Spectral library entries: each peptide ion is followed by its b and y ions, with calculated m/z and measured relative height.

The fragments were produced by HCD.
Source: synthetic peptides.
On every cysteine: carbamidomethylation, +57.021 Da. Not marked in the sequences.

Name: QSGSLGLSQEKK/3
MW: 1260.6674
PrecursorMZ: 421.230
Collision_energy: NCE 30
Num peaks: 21
138.108 1 y2²⁺
147.113 15 y1
216.098 13 b2
275.208 28 y2
310.174 25 y5²⁺
360.151 2 b4
366.716 10 y6²⁺
395.227 49 y7²⁺
404.250 9 y3
451.769 29 y8²⁺
473.235 2 b5
495.285 6 y9²⁺
523.796 20 y10²⁺
530.257 5 b6
532.309 17 y4
567.312 10 y11²⁺
619.341 100 y5
643.341 5 b7
732.425 17 y6
789.446 60 y7
902.531 6 y8

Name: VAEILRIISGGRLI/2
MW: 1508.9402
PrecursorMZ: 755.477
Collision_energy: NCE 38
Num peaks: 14
132.102 12 y1
171.113 89 b2
245.186 20 y2
300.155 100 b3
413.239 24 b4
515.330 13 y5
526.324 9 b5
602.362 35 y6
605.903 6 y11²⁺
633.388 7 b12²⁺
682.425 15 b6
715.446 37 y7
828.530 24 y8
908.593 9 b8

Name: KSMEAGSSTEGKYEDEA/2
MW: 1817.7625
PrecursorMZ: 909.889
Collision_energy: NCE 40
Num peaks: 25
216.134 100 b2
219.098 13 y2
334.124 20 y3
347.175 66 b3
440.197 17 b9²⁺
463.167 9 y4
476.217 48 b4
533.229 31 b11²⁺
547.254 90 b5
604.276 48 b6
626.230 35 y5
678.809 16 b13²⁺
691.308 54 b7
743.330 13 b14²⁺
754.325 50 y6
778.340 29 b8
800.843 13 b15²⁺
811.347 77 y7
879.388 27 b9
940.389 23 y8
1008.430 73 b10
1041.437 19 y9
1065.452 57 b11
1193.547 27 b12
1272.523 11 y12

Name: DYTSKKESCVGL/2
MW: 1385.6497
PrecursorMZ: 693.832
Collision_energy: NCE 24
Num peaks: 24
132.102 3 y1
189.123 13 y2
279.098 59 b2
288.192 17 y3
380.145 35 b3
448.222 7 y4
467.177 4 b4
504.263 14 y9²⁺
535.254 9 y5
550.240 15 b9²⁺
554.787 92 y10²⁺
595.272 5 b5
599.774 97 b10²⁺
628.285 32 b11²⁺
636.319 100 y11²⁺
664.297 5 y6
723.367 10 b6
792.392 23 y7
852.410 15 b7
939.442 8 b8
1007.519 21 y9
1099.472 11 b9
1108.567 18 y10
1198.541 5 b10

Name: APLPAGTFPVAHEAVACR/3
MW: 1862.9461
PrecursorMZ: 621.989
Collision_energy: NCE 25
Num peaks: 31
169.097 16 b2
175.119 1 y1
282.181 15 b3
335.150 1 y2
379.234 1 b4
406.187 1 y3
421.701 3 y7²⁺
450.271 1 b5
457.219 2 y8²⁺
505.255 1 y4
507.293 1 b6
555.280 4 y10²⁺
576.292 3 y5
580.317 1 b12²⁺
628.814 3 y11²⁺
644.838 2 b13²⁺
679.338 2 y12²⁺
680.356 1 b14²⁺
705.335 3 y6
707.848 10 y13²⁺
729.891 1 b15²⁺
743.367 10 y14²⁺
755.409 1 b8
791.893 100 y15²⁺
842.394 2 y7
848.435 13 y16²⁺
896.962 1 y17²⁺
913.431 2 y8
1022.567 1 b11
1109.552 5 y10
1256.620 1 y11

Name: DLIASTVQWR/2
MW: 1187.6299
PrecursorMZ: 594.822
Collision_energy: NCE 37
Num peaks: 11
175.119 10 y1
229.118 53 b2
342.202 13 b3
361.198 8 y2
413.239 3 b4
489.257 10 y3
588.325 11 y4
689.373 15 y5
776.405 60 y6
847.442 100 y7
960.526 25 y8

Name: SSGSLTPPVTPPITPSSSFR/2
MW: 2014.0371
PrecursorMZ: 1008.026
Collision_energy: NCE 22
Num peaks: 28
175.119 1 y1
319.125 1 b4
322.187 1 y2
409.219 1 y3
432.209 2 b5
533.257 17 b6
544.790 1 y10²⁺
630.309 2 b7
680.336 5 y6
693.375 1 y13²⁺
727.362 1 b8
741.901 100 y14²⁺
781.384 4 y7
792.425 7 y15²⁺
826.430 8 b9
848.967 1 y16²⁺
920.994 1 y18²⁺
927.478 16 b10
991.521 1 y9
1024.531 1 b11
1088.573 24 y10
1189.621 8 y11
1234.668 1 b13
1288.690 1 y12
1335.715 2 b14
1385.742 3 y13
1482.795 25 y14
1583.843 2 y15

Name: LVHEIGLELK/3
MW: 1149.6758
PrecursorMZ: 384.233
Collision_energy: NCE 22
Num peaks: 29
147.113 12 y1
175.613 1 b3²⁺
195.123 1 y3²⁺
213.160 3 b2
240.134 6 b4²⁺
251.665 9 y4²⁺
260.197 32 y2
280.176 6 y5²⁺
296.676 3 b5²⁺
325.187 3 b6²⁺
336.718 2 y6²⁺
350.219 11 b3
381.729 1 b7²⁺
389.239 27 y3
401.239 1 y7²⁺
446.250 3 b8²⁺
469.769 44 y8²⁺
479.261 29 b4
502.324 17 y4
502.792 1 b9²⁺
519.303 100 y9²⁺
559.345 59 y5
592.345 5 b5
649.367 23 b6
672.429 5 y6
762.451 4 b7
801.472 10 y7
891.493 3 b8
938.531 1 y8

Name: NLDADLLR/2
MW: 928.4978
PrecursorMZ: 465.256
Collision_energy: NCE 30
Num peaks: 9
175.119 8 y1
228.134 15 b2
288.203 4 y2
343.161 4 b3
401.287 19 y3
516.314 10 y4
587.351 33 y5
702.378 100 y6
815.462 5 y7

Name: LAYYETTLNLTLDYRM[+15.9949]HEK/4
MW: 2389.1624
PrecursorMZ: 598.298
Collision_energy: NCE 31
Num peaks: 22
147.113 22 y1
185.128 22 b2
207.111 12 y3²⁺
276.155 6 y2
348.192 13 b3
413.214 4 y3
440.211 15 y6²⁺
479.238 5 y11³⁺
511.255 5 b4
554.266 16 y8²⁺
604.790 43 y9²⁺
640.298 8 b5
661.332 42 y10²⁺
718.354 100 y11²⁺
774.896 32 y12²⁺
825.419 10 y13²⁺
842.393 5 b7
875.943 8 y14²⁺
879.414 9 y6
940.465 10 y15²⁺
994.441 5 y7
1021.996 5 y16²⁺

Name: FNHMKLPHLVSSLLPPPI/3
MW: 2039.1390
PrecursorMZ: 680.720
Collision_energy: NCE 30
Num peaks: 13
132.102 9 y1
229.155 45 y2
326.207 57 y3
399.178 15 b3
423.260 100 y4
559.800 11 b9²⁺
609.334 19 b10²⁺
652.850 10 b11²⁺
696.366 13 b12²⁺
752.908 24 b13²⁺
809.450 53 b14²⁺
906.503 9 b16²⁺
1118.593 6 b9